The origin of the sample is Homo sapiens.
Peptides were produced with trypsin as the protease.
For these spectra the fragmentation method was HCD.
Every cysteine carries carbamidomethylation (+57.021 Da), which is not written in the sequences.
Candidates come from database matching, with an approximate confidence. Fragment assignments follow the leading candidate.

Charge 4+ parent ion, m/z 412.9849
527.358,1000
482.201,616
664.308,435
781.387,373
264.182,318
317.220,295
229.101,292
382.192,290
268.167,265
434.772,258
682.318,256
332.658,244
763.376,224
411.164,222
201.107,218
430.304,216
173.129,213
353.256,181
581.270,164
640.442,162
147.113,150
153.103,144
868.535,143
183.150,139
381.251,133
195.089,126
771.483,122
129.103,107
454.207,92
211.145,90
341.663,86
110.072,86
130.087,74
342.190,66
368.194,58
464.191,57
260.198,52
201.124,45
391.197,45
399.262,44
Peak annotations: 110.072 = H immonium, 129.103 = y1-H2O, 130.087 = y1-NH3, 147.113 = y1, 173.129 = internal VT-CO, 183.150 = internal IP-CO, 195.089 = b2, 201.107 = internal PM-CO, 201.124 = internal VT, 211.145 = internal IP, 229.101 = internal PM, 260.198 = y2, 264.182 = y5 2+, 268.167 = internal PLG, 317.220 = y3, 332.658 = b7-H2O 2+, 341.663 = b7 2+, 381.251 = internal IPLG, 382.192 = b8-H2O 2+, 391.197 = b8 2+, 411.164 = b4, 430.304 = y4, 434.772 = y8 2+, 454.207 = a5, 464.191 = b5-H2O, 482.201 = b5, 527.358 = y5, 581.270 = b6, 640.442 = y6, 664.308 = b7-H2O, 682.318 = b7, 763.376 = b8-H2O, 771.483 = y7, 781.387 = b8, 868.535 = y8
Candidate sequences:
- HGSEAVTVPMIPLGLK | 99%
Mods: none; Elemental formula: C74H125N19O21S; Calculated mass: 1647.9018 Da; Matched intensity: 94%; From protein: Rhophilin-1 (RHPN1, Q8TCX5); Taxon: Homo sapiens; Observed mass: 1647.910 Da; Order not shown by the fragments: H1-G2, S3-E4